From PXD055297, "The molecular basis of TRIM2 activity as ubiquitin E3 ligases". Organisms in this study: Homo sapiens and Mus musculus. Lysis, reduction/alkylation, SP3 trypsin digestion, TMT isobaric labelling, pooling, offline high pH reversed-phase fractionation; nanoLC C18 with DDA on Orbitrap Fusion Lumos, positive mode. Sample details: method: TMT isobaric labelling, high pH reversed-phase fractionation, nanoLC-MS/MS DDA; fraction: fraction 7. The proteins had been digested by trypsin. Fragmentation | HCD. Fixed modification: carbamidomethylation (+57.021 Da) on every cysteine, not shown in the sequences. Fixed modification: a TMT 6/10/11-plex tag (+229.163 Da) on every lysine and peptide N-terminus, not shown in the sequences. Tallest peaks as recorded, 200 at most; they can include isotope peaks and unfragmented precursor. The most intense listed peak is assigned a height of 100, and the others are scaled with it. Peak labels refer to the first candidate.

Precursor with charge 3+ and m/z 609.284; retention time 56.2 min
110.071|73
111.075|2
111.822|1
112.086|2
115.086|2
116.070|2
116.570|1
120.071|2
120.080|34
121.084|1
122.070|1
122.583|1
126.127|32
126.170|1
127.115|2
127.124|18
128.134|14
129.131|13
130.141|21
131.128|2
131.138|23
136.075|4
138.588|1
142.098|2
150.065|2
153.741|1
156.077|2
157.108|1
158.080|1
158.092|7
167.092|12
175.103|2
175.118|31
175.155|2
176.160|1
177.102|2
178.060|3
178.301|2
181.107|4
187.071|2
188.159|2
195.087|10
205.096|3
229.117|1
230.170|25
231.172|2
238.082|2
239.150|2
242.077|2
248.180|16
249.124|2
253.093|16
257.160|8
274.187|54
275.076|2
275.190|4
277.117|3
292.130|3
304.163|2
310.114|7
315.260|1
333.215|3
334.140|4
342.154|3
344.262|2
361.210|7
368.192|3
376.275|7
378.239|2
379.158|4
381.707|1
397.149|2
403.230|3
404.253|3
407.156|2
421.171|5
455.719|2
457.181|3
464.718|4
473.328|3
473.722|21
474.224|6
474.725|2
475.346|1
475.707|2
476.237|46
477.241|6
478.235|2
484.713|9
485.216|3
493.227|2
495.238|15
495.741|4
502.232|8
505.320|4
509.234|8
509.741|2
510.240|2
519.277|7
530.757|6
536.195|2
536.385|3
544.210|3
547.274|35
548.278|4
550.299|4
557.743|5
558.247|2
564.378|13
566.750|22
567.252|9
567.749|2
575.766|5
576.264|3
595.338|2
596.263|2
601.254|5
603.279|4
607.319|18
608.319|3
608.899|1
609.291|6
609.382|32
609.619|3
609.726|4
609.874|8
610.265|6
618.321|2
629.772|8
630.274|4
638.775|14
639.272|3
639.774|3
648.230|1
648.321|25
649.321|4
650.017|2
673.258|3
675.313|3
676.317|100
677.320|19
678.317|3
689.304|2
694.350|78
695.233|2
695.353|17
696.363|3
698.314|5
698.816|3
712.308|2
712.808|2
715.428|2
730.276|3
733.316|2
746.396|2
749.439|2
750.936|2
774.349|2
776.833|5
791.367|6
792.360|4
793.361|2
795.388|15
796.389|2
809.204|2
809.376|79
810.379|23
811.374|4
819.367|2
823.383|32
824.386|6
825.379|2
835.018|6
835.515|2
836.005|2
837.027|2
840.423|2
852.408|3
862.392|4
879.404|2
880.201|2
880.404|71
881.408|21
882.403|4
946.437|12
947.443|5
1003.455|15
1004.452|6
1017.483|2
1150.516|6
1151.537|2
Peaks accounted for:
ion	m/z
y1 +R	175.118
y2 +V	274.187
y3 +E	403.230
y4 +F	550.299
y5 +G	607.319
y5(2+)	304.163
y6 +S	694.350
y7 +D	809.376
y8 +H	946.437
y8(2+)	473.722
y9 +G	1003.455
y9(2+)	502.232
y10 +F	1150.516
y10(2+)	575.766
y13(2+) +DAE	733.316
b1 +M	361.210
b2 +D	476.237
b3 +A	547.274
b4 +E	676.317
b5 +F	823.383
b6 +G	880.404
b7(2+) +H	509.234
b8(2+) +D	566.750
b10(2+) +SG	638.775
b11(2+) +F	712.308
b12(2+) +E	776.833
y1-18	157.108
y1-17	158.092
y2-17	257.160
y7-18	791.367
y8-18(2+)	464.718
y9-18(2+)	493.227
b6-18	862.392
b8-18(2+)	557.743
b9-18(2+)	601.254
b10-18(2+)	629.772
a1	333.215
a3	519.277
a4	648.321
a5	795.388
a6	852.408
precursor-18(3+)	603.279
internal-GH-28	167.092
internal-FG-28	177.102
internal-DA	187.071
internal-GH	195.087
internal-FG	205.096
internal-EV	229.117
internal-EF-28	249.124
internal-HD	253.093
internal-EF	277.117
internal-SGF	292.130
internal-GHD	310.114
internal-EFG	334.140
internal-FGH	342.154
internal-GHDS	397.149
internal-DSGF	407.156
internal-SGFE	421.171
internal-FGHD	457.181
imm H	110.071
imm R-17	112.086
imm F	120.080
whole tag	230.170
reporter	126.127
reporter	127.124
reporter	128.134
reporter	129.131
reporter	130.141
reporter	131.138
imm H iso1	111.075
imm F iso1	121.084
whole tag iso1	231.172
y2 iso1	275.190
y8(2+) iso1	474.224
y8(2+) iso2	474.725
b2 iso1	477.241
b3 iso1	548.278
b8-18(2+) iso1	558.247
b8(2+) iso1	567.252
b8(2+) iso2	567.749
y10(2+) iso1	576.264
y5 iso1	608.319
b10-18(2+) iso1	630.274
b10(2+) iso1	639.272
b10(2+) iso2	639.774
a4 iso1	649.321
b4 iso1	677.320
b4 iso2	678.317
y6 iso1	695.353
y6 iso2	696.363
b11(2+) iso1	712.808
a5 iso1	796.389
y7 iso1	810.379
b5 iso1	824.386
b6 iso1	881.408
y8 iso1	947.443
y9 iso1	1004.452
Peptide: MDAEFGHDSGFEVR
Assignment confidence: high, 99%
Mods: only the fixed ones; Theoretical neutral mass: 1824.8304 Da; Matched intensity: 81%; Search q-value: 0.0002; Source protein: Amyloid-beta precursor protein (App, P12023); Order not shown by the fragments: none